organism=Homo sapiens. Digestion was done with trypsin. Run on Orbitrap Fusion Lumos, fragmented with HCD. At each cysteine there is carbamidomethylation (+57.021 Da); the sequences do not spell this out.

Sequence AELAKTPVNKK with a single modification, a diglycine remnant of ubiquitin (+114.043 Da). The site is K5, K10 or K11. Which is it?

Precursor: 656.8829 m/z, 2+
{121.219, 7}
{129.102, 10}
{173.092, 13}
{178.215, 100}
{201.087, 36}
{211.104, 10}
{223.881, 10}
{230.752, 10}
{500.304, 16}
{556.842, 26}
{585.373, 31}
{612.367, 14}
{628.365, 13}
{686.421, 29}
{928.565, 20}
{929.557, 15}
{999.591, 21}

Assigned site K5: AELAK[GG]TPVNKK. The ion evidence from y5 at 585.373 and y6 at 686.421 matches a modified K5 and not a modification on K10. Agreement with y5 at 585.373 and y6 at 686.421 is found for K5 but not for K11.

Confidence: very strong
Identified fragments: y1-H2O at 129.102; a2 at 173.092; b2 at 201.087; y8^2 at 500.304; y9^2 at 556.842; y5 at 585.373; y10-H2O^2 at 612.367; y6 at 686.421; y7 at 928.565; y8 at 999.591